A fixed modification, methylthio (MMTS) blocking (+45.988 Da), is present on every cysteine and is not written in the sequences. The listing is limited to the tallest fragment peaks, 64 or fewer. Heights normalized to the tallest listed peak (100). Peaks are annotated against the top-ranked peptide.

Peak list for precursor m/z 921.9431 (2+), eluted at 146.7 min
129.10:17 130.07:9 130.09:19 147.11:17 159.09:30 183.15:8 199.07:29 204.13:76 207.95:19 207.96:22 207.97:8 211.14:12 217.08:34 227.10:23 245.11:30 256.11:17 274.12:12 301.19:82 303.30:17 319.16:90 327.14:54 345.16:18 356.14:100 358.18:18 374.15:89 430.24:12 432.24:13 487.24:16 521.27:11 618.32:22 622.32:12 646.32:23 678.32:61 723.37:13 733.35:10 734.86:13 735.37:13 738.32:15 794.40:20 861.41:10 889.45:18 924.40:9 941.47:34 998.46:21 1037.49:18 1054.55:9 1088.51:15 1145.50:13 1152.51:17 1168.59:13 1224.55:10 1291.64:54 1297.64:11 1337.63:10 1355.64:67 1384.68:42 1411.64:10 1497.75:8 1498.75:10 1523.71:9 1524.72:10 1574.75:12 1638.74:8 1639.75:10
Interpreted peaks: y1 +K (147.11) | y2 +G (204.13) | y3 +P (301.19) | y5 +GY (521.27) | y6 +T (622.32) | y7 +T (723.37) | y8 +A (794.40) | y9 +F (941.47) | y10 +L (1054.55) | y11 +N (1168.59) | y12 +E (1297.64) | y13 +S (1384.68) | y14 +I (1497.75) | b2 +WS (274.12) | b3 +A (345.16) | y1-H2O (129.10) | y1-NH3 (130.09) | b2-H2O (256.11) | b3-H2O (327.14) | b14-H2O (1523.71) | immonium W (159.09) | y14 13C (1498.75) | b14-H2O 13C (1524.72)
Match: WSAISENLFATTGYPGK selected as M+1 [strong, 85%]
Modified residues: none
Molecular formula: C85H124N20O26
Calculated mass: 1840.8996 Da
Matched intensity: 35%
Bonds covered: 14 of 16
Source protein: Nucleoporin Nup37 (Nup37, Q9CWU9)
Location: 259-275
Organism: Mus musculus
Order not shown by the fragments: W1-S2, G13-Y14

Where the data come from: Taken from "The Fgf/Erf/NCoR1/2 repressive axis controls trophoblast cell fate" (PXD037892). Sample organism: Mus musculus. Recorded for this sample: strain: TSGFP trophoblast stem cell line; material: trophoblast stem cells; genotype: Tbl1x-3xFlag overexpression; treatment: PD0325901; dose: 3 µM; extract: anti-FLAG co-immunoprecipitation of nuclear extract, on-bead digest; method: Q Exactive HF. The enzyme used for digestion was trypsin. Fragmented using HCD.